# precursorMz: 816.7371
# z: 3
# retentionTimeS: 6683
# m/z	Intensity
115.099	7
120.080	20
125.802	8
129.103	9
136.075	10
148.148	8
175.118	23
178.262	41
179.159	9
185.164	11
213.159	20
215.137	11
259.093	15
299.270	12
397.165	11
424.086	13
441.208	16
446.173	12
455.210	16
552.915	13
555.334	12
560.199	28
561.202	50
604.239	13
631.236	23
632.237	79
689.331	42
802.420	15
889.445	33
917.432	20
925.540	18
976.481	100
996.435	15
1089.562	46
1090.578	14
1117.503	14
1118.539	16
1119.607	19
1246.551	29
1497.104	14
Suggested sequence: FPEEVESVAEELISSLTFEHR 90%
Modifications: none; Elemental formula: C109H166N26O38; Calculated monoisotopic mass: 2447.1856 Da; Precursor error: +1.6 ppm; Matched intensity: 40%; Cleavages seen: 9 of 20; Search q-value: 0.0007; Precursor neutral mass: 2447.189 Da; Stretches of unproven order: F1-V8, A9-E10, T17-H20
Assigned peaks:
976.48: y8
1089.56: y9
689.33: y5
889.45: y7
1246.55: b11
175.12: y1
120.08: imm. F
917.43: b8
455.21: int(PEEV)
802.42: y6
1117.50: b10

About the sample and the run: Experimental condition: organism: Saccharomyces cerevisiae. Digestion: trypsin. Fragmentation | HCD.